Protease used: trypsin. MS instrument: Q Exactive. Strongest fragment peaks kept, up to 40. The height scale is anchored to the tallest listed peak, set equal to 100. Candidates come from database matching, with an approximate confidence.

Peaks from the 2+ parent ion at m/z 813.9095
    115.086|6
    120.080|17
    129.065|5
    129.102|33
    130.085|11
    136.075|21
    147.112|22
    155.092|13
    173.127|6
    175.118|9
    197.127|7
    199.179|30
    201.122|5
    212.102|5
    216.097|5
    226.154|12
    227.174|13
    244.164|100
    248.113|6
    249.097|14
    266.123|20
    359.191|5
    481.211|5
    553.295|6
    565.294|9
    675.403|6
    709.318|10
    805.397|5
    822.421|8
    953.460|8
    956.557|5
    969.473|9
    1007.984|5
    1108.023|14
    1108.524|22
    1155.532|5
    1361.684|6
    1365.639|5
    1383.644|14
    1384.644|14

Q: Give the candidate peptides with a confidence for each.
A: HQNTVELFGEIDPK
Confidence in the match: 99%

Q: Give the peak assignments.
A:
147.112 → y1 +K
244.164 → y2 +P
359.191 → y3 +D
805.397 → y7
1361.684 → y12
266.123 → b2 +HQ
481.211 → b4 +NT
709.318 → b6 +VE
969.473 → b8 +LF
1155.532 → b10 +GE
1383.644 → b12 +ID
129.102 → y1-H2O
130.085 → y1-NH3
226.154 → y2-H2O
565.294 → y10-NH3(2+)
248.113 → b2-H2O
249.097 → b2-NH3
1365.639 → b12-H2O
173.127 → TV-CO internal
201.122 → TV internal
216.097 → NT internal
120.080 → Imm-F
1384.644 → b12+i

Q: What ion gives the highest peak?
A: At m/z 244.164: y2, corresponding to the last 2 residues (PK), charge 1+.

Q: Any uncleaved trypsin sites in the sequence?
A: No, none.

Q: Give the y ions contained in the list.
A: y1, y2, y3, y7 and y12.

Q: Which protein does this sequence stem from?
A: Prostaglandin E synthase 3 (PTGES3, A0A671XR36), residues 49 to 62.